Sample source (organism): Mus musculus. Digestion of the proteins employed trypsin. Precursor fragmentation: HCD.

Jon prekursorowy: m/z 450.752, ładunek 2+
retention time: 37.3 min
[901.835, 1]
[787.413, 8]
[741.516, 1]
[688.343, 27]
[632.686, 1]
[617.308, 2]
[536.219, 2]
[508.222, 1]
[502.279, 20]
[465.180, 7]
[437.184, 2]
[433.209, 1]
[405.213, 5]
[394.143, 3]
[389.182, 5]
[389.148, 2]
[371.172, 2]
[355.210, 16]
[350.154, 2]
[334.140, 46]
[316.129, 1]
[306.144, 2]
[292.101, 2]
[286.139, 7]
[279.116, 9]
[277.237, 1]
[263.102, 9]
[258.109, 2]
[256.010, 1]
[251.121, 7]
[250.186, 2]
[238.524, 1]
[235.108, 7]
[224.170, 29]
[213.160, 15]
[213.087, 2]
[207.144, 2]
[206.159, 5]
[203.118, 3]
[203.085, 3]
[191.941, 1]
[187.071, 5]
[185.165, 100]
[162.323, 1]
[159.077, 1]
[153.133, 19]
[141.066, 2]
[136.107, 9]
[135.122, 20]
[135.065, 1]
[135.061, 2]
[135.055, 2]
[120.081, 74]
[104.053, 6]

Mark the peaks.
153.133 -> y1 | 224.170 -> y2 | 355.210 -> y3 | 502.279 -> y4 | 617.308 -> y5 | 688.343 -> y6 | 787.413 -> y7 | 213.160 -> b2 | 135.122 -> y1-H2O | 136.107 -> y1-NH3 | 206.159 -> y2-H2O | 207.144 -> y2-NH3 | 185.165 -> a2 | 159.077 -> int AD-CO | 187.071 -> int AD | 203.085 -> int MA | 235.108 -> int DF-CO | 251.121 -> int FM-CO | 263.102 -> int DF | 279.116 -> int FM | 286.139 -> int VAD | 334.140 -> int ADF | 350.154 -> int FMA | 394.143 -> int DFM | 433.209 -> int VADF | 465.180 -> int ADFM | 104.053 -> M immonium | 120.081 -> F immonium

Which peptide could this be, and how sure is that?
{"LVADFMAK[+6.0201]": 0.99}

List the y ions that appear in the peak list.
y1, y2, y3, y4, y5, y6 and y7.